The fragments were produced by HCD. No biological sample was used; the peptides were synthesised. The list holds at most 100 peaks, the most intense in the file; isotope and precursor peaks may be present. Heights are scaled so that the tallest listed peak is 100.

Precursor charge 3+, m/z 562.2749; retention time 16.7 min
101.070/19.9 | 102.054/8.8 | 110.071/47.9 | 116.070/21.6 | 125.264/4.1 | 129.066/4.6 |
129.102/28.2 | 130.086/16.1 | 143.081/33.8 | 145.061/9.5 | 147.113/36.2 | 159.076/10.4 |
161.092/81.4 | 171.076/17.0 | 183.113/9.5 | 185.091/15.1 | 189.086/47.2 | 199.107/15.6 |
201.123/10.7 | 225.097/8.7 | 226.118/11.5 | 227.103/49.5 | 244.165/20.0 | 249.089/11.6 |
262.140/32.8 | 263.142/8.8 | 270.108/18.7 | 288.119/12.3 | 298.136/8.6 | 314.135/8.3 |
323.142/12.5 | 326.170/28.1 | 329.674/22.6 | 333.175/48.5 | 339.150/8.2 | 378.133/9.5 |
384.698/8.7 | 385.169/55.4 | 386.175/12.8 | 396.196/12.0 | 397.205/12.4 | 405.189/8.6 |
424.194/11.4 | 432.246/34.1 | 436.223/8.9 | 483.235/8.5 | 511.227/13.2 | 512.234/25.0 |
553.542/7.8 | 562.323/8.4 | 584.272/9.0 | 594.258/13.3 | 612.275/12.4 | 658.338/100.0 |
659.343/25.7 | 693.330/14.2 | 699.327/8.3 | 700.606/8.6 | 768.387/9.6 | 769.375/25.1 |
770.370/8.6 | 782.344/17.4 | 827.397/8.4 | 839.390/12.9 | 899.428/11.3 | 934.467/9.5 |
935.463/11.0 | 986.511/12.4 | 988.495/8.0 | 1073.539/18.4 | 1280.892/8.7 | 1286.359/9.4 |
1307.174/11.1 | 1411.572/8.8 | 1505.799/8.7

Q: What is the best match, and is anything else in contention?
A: TSTGQHSTVQPEVADK
Match probability: 99%

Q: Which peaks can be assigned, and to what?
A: 101.07 imm(Q), 102.05 imm(E), 110.07 imm(H), 129.10 y1-18, 130.09 y1-17, 147.11 y1, 159.08 internal TG, 161.09 a2, 171.08 b2-18, 183.11 internal TV-18, 189.09 b2, 199.11 internal PE-28, 201.12 internal TV, 225.10 internal HS, 226.12 internal QP, 227.10 internal PE, 262.14 y2, 263.14 y2 M+1, 326.17 internal PEV, 329.67 y6^2, 333.18 y3, 384.70 y7-18^2, 397.21 internal PEVA, 424.19 internal TGQH, 432.25 y4, 512.23 internal PEVAD, 594.26 b6-18, 612.28 b6, 658.34 y6, 659.34 y6 M+1, 768.39 y7-18, 769.38 y7-17, 782.34 b8-18, 899.43 b9, 986.51 y9, 1073.54 y10

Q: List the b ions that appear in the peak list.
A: b2, b6 and b9.

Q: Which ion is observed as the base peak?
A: m/z 658.338 is assigned as y6, that is, the last 6 residues (PEVADK), charge 1+.